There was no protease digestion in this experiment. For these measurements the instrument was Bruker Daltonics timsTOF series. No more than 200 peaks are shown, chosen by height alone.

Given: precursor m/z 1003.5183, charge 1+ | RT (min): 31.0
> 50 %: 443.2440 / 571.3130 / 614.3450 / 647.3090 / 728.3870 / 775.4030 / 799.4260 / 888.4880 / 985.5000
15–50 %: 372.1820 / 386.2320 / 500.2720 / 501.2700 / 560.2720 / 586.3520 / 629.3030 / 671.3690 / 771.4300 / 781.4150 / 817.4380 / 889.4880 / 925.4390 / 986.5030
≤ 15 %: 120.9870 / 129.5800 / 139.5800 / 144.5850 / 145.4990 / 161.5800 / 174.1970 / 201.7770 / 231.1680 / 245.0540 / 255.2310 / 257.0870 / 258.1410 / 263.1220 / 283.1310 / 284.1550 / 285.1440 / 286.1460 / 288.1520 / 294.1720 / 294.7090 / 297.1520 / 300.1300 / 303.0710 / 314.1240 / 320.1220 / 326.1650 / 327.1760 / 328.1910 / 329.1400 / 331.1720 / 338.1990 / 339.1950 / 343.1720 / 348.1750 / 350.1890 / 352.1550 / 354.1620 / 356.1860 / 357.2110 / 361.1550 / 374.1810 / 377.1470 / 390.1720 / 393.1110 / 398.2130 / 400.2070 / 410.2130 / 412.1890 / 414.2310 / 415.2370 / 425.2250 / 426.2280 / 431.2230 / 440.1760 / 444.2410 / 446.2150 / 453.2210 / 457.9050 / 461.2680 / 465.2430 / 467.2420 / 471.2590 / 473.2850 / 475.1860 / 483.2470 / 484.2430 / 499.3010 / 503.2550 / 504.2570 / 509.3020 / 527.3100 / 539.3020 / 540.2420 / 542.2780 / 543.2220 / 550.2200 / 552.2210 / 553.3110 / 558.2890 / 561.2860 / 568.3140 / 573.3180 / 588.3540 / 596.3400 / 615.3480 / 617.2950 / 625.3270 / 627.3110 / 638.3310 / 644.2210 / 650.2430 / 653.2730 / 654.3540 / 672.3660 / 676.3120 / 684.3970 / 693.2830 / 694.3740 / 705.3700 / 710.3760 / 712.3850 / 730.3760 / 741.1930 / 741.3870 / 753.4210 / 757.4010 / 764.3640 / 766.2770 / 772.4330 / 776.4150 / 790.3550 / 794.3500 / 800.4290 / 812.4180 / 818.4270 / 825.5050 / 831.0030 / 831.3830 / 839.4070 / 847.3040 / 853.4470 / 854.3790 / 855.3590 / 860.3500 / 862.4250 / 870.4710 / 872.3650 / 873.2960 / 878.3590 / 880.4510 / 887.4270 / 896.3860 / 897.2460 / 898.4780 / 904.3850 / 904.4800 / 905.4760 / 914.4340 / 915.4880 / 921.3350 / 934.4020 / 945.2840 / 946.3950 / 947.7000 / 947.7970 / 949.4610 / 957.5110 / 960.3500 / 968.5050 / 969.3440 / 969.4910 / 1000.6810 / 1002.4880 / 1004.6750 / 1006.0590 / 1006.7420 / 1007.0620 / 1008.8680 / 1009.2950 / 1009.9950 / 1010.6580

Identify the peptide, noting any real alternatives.
DIKSGLGGAW (99%)

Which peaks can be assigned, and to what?
y4+ (390.1720), y5+ (503.2550), y6+ (560.2720), y7+ (647.3090), y8+ (775.4030), y9+ (888.4880), b3+ (357.2110), b4+ (444.2410), b5+ (501.2700), b6+ (614.3450), b7+ (671.3690), b8+ (728.3870), b9+ (799.4260), y7-H2O+ (629.3030), y8-H2O+ (757.4010), y9-H2O+ (870.4710), b5-H2O+ (483.2470), b5-NH3+ (484.2430), b6-H2O+ (596.3400), b8-H2O+ (710.3760), b9-H2O+ (781.4150), a6+ (586.3520), a9+ (771.4300), precursor-H2O+ (985.5000), internal SGL (258.1410), internal IKSG (386.2320), b6+ 13C (615.3480), b7+ 13C (672.3660), a9+ 13C (772.4330), y8+ 13C (776.4150), b9+ 13C (800.4290), y9+ 13C (889.4880), precursor-H2O+ 13C (986.5030)

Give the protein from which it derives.
Serine-protein kinase ATM (ATM, Q13315), residues 1452 to 1461.

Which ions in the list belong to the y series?
y4, y5, y6, y7, y8 and y9.